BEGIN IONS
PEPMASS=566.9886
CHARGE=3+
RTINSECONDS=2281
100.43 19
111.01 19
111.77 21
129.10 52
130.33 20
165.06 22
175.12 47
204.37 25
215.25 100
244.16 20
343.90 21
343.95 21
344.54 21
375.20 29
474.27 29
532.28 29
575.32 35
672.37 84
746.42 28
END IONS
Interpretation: ISPHPTIPLAPTVAER (confidence 0.90)
Elemental formula: C77H127N21O22 | Precursor mass error: -1.5 ppm | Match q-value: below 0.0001 | Precursor neutral mass: 1697.944 Da
Identified fragments: 175.12 [y1] | 375.20 [y3] | 474.27 [y4] | 575.32 [y5] | 672.37 [y6] | 532.28 [b5] | 746.42 [b7]

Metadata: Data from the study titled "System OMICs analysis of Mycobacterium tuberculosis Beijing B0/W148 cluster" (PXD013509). Material from Mycobacterium tuberculosis was analysed. Cells grown statically in Middlebrook 7H9 with OADC, bead-beating lysis, SDS/DTT, 1D SDS-PAGE, in-gel trypsin digestion (fractionated or total load), C18 cleanup; nano-LC C18 with Q Exactive HF, data-dependent top-25 HCD. Conditions of this sample: material: cells; medium: Middlebrook 7H9 with OADC; extract: whole-cell lysate, in-gel trypsin digest. Enzyme: trypsin.